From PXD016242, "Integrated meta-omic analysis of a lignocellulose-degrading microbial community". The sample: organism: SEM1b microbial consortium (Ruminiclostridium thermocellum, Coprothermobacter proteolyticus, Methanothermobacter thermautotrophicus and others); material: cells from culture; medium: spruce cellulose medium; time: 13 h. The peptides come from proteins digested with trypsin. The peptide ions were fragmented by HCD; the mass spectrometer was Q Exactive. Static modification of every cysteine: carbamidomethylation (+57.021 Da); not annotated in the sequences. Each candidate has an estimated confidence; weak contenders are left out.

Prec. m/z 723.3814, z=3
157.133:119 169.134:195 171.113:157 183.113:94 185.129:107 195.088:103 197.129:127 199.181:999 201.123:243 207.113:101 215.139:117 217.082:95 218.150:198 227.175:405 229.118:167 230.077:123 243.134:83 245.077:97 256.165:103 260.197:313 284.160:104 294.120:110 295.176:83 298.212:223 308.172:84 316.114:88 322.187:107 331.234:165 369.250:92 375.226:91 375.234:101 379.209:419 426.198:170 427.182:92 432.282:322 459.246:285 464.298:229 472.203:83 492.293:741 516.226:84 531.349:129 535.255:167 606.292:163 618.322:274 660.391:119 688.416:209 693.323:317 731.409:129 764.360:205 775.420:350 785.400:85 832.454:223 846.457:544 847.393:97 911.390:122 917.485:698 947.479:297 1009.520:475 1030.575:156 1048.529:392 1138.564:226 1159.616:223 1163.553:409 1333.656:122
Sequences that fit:
1) IAHGIPVGGDLEYADEVTLAK	low
2) IAHGLPVGGDLEYADEVTLAK	low
Observed mass: 2167.122 Da
Annotated peaks under the best match:
y2: 218.150
y3: 331.234
y4: 432.282
y5: 531.349
y6: 660.391
y7: 775.420
y8: 846.457
y9: 1009.520
y10: 1138.564
b2: 185.129
b3: 322.187
b4: 379.209
b5: 492.293
b6++: 295.176
b7: 688.416
b10: 917.485
b10++: 459.246
b11: 1030.575
b12: 1159.616
y2-NH3: 201.123
a2: 157.133
a5: 464.298
internal PV-CO: 169.134
internal HG: 195.088
internal PV: 197.129
internal TL: 215.139
internal DE-CO: 217.082
internal DL: 229.118
internal GGD: 230.077
internal LE: 243.134
internal DE: 245.077
internal HGI: 308.172
internal ADE: 316.114
internal PVGGD: 426.198
Probably co-isolated: LGLDTDTINEISR (2+, m/z 723.88): b2 171.113, y3 375.234, y5 618.322, y6 731.409, y7 832.454, y8 947.479, y9 1048.529, y10 1163.553, y12 1333.656